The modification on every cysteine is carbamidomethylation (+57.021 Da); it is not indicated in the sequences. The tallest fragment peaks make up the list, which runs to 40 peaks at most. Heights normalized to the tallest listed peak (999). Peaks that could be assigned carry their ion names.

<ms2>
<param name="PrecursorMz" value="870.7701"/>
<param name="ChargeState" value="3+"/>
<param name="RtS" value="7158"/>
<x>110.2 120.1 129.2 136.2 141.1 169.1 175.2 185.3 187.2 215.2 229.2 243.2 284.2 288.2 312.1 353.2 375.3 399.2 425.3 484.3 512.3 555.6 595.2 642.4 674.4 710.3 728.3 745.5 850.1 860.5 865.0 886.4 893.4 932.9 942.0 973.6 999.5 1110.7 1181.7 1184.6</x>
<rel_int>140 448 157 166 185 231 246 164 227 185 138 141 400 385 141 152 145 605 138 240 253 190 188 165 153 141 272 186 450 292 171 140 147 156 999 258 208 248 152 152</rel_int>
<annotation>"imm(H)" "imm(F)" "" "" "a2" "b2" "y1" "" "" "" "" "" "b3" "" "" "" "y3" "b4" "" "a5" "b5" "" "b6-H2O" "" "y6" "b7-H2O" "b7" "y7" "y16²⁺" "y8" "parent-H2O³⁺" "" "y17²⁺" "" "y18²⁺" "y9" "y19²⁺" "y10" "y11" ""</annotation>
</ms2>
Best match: PADDLTDPSPATTFAHLDATVVLSR (0.99)
Modified residues: none
Chemical formula: C114H180N30O40
Mass error: -3.4 ppm
Intensity explained: 71%
Bonds covered: 16 of 24
Peptide ends: one end was not made by the enzyme

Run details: Conditions of this sample: organism: Salmonella enterica serovar Typhimurium; material: cells; medium: M9CA medium with glucose. Proteins were proteolysed with trypsin. Acquisition instrument: Orbitrap Fusion Lumos. Fragment masses are of low resolution, good to about 0.5 m/z.